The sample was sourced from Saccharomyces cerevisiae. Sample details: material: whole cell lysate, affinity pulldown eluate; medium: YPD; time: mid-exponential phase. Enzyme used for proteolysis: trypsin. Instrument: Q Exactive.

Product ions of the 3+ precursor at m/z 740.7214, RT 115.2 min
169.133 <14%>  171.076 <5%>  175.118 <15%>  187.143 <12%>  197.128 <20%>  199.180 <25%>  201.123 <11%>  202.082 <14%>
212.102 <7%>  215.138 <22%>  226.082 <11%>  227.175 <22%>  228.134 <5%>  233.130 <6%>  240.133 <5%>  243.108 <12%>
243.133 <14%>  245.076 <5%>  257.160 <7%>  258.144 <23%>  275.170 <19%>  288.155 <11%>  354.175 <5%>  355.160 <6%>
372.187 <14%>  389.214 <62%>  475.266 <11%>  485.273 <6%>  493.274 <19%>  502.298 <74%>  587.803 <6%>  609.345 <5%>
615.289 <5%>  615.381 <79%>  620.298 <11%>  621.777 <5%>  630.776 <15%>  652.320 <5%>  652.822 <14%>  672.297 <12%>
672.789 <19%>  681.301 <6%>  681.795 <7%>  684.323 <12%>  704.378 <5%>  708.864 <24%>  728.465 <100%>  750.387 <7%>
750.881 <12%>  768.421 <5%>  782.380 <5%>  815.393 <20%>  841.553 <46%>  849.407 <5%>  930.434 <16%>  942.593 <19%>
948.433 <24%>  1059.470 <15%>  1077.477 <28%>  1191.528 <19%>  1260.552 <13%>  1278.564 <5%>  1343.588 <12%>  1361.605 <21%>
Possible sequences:
1) ELIHPNEDENSTLLILNQK: high
Modified residues: none | Intensity explained: 74% | Protein match: Thiamine pyrophosphokinase (THI80, P35202) | Order taken from the database: E1-L2, I3-H4, P5-N6, E7-D8, Q18-K19
Peak annotations:
169.133 <14%>(none)  171.076 <5%>(none)  175.118 <15%>(none)  187.143 <12%>(none)  197.128 <20%>(none)  199.180 <25%>(int LI-CO)  201.123 <11%>(none)  202.082 <14%>(int NS)
212.102 <7%>(int PN)  215.138 <22%>(a2)  226.082 <11%>(none)  227.175 <22%>(int LI)  228.134 <5%>(int LN)  233.130 <6%>(none)  240.133 <5%>(none)  243.108 <12%>(int NQ)
243.133 <14%>(b2)  245.076 <5%>(int ED)  257.160 <7%>(y2-H2O)  258.144 <23%>(y2-NH3)  275.170 <19%>(y2)  288.155 <11%>(none)  354.175 <5%>(none)  355.160 <6%>(none)
372.187 <14%>(y3-NH3)  389.214 <62%>(y3)  475.266 <11%>(b4-H2O)  485.273 <6%>(y4-NH3)  493.274 <19%>(b4)  502.298 <74%>(y4)  587.803 <6%>(none)  609.345 <5%>(none)
615.289 <5%>(none)  615.381 <79%>(y5)  620.298 <11%>(none)  621.777 <5%>(none)  630.776 <15%>(b11-H2O 2+)  652.320 <5%>(none)  652.822 <14%>(none)  672.297 <12%>(none)
672.789 <19%>(none)  681.301 <6%>(b12-H2O 2+)  681.795 <7%>(b12-NH3 2+)  684.323 <12%>(none)  704.378 <5%>(b6)  708.864 <24%>(none)  728.465 <100%>(y6)  750.387 <7%>(y13-NH3 2+)
750.881 <12%>(none)  768.421 <5%>(none)  782.380 <5%>(none)  815.393 <20%>(b7-H2O)  841.553 <46%>(y7)  849.407 <5%>(none)  930.434 <16%>(b8-H2O)  942.593 <19%>(y8)
948.433 <24%>(b8)  1059.470 <15%>(b9-H2O)  1077.477 <28%>(b9)  1191.528 <19%>(b10)  1260.552 <13%>(b11-H2O)  1278.564 <5%>(b11)  1343.588 <12%>(none)  1361.605 <21%>(b12-H2O)